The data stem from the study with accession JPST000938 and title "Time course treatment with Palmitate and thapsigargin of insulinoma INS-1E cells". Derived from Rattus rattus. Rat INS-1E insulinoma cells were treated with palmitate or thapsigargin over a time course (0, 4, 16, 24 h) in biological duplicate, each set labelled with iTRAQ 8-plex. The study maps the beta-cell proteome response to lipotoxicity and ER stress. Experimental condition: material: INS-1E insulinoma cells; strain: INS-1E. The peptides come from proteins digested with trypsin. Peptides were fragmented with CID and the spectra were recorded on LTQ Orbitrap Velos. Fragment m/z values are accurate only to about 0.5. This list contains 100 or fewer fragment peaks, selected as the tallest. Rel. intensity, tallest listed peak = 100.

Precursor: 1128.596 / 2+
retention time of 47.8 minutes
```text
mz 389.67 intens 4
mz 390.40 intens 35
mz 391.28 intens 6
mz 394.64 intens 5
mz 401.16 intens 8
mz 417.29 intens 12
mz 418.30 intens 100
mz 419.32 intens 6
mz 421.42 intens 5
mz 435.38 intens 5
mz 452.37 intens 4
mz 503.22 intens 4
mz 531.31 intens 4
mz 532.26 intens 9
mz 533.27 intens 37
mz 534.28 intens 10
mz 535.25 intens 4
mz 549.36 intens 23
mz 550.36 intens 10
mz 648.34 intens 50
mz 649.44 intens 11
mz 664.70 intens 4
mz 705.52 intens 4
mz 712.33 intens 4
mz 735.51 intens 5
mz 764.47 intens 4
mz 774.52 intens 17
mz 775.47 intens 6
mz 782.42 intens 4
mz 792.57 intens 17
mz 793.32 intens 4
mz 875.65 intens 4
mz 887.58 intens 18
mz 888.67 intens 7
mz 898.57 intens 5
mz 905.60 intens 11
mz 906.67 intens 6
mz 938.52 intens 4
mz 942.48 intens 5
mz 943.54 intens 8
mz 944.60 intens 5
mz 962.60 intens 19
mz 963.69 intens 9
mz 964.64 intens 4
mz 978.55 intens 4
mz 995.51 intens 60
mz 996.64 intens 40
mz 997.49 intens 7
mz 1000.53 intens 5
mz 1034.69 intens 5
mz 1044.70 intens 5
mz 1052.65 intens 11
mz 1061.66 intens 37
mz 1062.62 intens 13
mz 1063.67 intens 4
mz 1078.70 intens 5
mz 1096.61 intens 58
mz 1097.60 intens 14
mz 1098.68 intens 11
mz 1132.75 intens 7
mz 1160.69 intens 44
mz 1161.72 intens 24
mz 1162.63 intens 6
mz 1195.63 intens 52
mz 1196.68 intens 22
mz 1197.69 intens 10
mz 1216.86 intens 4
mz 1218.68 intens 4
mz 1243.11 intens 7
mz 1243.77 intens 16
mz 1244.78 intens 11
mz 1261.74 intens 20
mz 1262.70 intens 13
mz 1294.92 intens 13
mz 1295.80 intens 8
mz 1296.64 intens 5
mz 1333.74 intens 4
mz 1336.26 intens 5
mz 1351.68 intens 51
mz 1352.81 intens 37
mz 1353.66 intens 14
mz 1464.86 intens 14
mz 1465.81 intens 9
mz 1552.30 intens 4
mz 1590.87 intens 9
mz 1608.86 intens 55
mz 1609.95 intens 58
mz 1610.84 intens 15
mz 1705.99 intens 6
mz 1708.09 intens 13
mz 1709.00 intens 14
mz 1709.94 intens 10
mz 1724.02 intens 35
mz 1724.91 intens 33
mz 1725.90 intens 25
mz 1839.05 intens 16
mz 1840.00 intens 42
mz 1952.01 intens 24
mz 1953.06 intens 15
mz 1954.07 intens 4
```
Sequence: (+304.21)-LDDGSIGVVTPYADQVFR
Estimated probability: 0.99
Modifications: an iTRAQ 8-plex tag on the N-terminus | Explained intensity: 75% | Backbone bonds with an ion: 14 of 17 | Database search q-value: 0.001 | Neutral mass: 2255.177 Da
Peaks accounted for: 390.40 -> a1; 418.30 -> b1; 419.32 -> b1 isotope; 421.42 -> y3; 531.31 -> y4-H2O; 532.26 -> y4-NH3; 533.27 -> b2; 534.28 -> b2 isotope; 549.36 -> y4; 550.36 -> y4 isotope; 648.34 -> b3; 649.44 -> b3 isotope; 705.52 -> b4; 735.51 -> y6; 764.47 -> a5; 774.52 -> b5-H2O; 775.47 -> b5-H2O isotope; 792.57 -> b5; 887.58 -> b6-H2O; 888.67 -> b6-H2O isotope; 898.57 -> y7; 905.60 -> b6; 906.67 -> b6 isotope; 962.60 -> b7; 963.69 -> b7 isotope; 978.55 -> y8-NH3; 995.51 -> y8; 996.64 -> y8 isotope; 1061.66 -> b8; 1062.62 -> b8 isotope; 1078.70 -> y9-H2O; 1096.61 -> y9; 1097.60 -> y9 isotope; 1132.75 -> a9; 1160.69 -> b9; 1161.72 -> b9 isotope; 1195.63 -> y10; 1196.68 -> y10 isotope; 1243.77 -> b10-H2O; 1244.78 -> b10-H2O isotope; 1261.74 -> b10; 1262.70 -> b10 isotope; 1333.74 -> y12-H2O; 1351.68 -> y12; 1352.81 -> y12 isotope; 1464.86 -> y13; 1465.81 -> y13 isotope; 1590.87 -> y15-H2O; 1608.86 -> y15; 1609.95 -> y15 isotope; 1705.99 -> y16-H2O; 1724.02 -> y16; 1724.91 -> y16 isotope; 1839.05 -> y17